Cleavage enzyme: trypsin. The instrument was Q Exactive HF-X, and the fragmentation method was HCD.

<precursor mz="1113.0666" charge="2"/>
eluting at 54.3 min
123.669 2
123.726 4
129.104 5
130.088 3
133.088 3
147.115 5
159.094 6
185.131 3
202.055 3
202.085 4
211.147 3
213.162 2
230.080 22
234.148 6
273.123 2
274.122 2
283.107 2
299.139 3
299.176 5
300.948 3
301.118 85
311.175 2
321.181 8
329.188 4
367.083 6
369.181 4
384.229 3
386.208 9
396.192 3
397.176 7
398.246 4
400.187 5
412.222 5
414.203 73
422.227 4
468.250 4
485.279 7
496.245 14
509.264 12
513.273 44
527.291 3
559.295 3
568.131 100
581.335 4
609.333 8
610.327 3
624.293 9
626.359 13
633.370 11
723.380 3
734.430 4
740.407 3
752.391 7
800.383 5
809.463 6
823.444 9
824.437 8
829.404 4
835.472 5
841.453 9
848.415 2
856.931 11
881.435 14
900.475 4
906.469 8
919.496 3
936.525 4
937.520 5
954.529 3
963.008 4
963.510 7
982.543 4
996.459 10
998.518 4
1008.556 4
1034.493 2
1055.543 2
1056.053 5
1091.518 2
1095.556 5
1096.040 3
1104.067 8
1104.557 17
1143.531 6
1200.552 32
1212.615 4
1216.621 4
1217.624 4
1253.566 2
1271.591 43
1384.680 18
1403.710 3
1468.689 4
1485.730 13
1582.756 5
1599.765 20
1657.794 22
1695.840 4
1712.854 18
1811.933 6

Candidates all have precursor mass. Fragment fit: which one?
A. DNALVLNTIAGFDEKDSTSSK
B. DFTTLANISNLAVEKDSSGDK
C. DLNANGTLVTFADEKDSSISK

The answer is A.

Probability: 99%
Matched peaks: 147.12 [y1] | 234.15 [y2] | 321.18 [y3] | 422.23 [y4] | 509.26 [y5] | 624.29 [y6] | 752.39 [y7] | 881.44 [y8] | 996.46 [y9] | 1143.53 [y10] | 1200.55 [y11] | 1271.59 [y12] | 1384.68 [y13] | 1485.73 [y14] | 1599.77 [y15] | 800.38 [y15^2+] | 1712.85 [y16] | 856.93 [y16^2+] | 1811.93 [y17] | 906.47 [y17^2+] | 963.01 [y18^2+] | 1055.54 [y20^2+] | 230.08 [b2] | 301.12 [b3] | 414.20 [b4] | 513.27 [b5] | 626.36 [b6] | 740.41 [b7] | 841.45 [b8] | 954.53 [b9] | 129.10 [y1-H2O] | 130.09 [y1-NH3] | 1468.69 [y14-NH3] | 1582.76 [y15-NH3] | 1695.84 [y16-NH3] | 848.42 [y16-NH3^2+] | 283.11 [b3-H2O] | 396.19 [b4-H2O] | 397.18 [b4-NH3] | 496.25 [b5-NH3] | 609.33 [b6-NH3] | 723.38 [b7-NH3] | 823.44 [b8-H2O] | 936.53 [b9-H2O] | 1008.56 [b10-NH3] | 202.09 [a2] | 273.12 [a3] | 386.21 [a4] | 485.28 [a5] | 1104.07 [parent-H2O^2+] | 1104.56 [parent-NH3^2+] | 185.13 [internal AL] | 213.16 [internal LV] | 299.18 [internal NAL] | 311.18 [internal LNT-H2O] | 329.19 [internal LNT] | 398.25 [internal NALV] | 963.51 [y18^2+ M+1] | 1056.05 [y20^2+ M+1]